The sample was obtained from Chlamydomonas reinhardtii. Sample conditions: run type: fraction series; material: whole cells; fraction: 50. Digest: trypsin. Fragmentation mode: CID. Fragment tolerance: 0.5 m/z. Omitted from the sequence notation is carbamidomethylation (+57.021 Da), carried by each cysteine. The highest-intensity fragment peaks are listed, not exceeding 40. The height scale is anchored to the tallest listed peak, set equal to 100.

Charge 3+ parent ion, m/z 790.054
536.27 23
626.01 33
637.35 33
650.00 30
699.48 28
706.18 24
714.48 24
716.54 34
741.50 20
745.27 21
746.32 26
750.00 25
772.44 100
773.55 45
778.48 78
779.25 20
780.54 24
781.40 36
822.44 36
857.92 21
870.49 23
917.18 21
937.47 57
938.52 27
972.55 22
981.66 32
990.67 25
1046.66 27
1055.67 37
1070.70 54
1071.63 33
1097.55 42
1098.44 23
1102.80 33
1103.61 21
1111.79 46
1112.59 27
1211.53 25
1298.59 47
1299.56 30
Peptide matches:
1. AKLEAGQTATVSNCDGQTFEIK (99%)
PTMs: only the fixed ones; Elemental formula: C99H162N28O37S; Theoretical neutral mass: 2367.1376 Da; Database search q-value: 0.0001; Protein match: Glycine--tRNA ligase (CHLRE_05g233800v5, A0A2K3DRT1); Taxon: Chlamydomonas reinhardtii; Stretches of unproven order: A1-A9, G16-Q17, E20-I21
Marked peaks:
937.47: y8
1070.70: b11
1298.59: y11
1111.79: b21++
1097.55: y9
781.40: b8-H2O
822.44: y7
716.54: b14++
1071.63: b11 M+1
637.35: y5
981.66: b19-H2O++
650.00: y11++
1299.56: y11 M+1
699.48: y12++
938.52: y8 M+1
750.00: y13++
1211.53: y10
990.67: b19++
870.49: b9
536.27: y4
1098.44: y9 M+1
917.18: b18++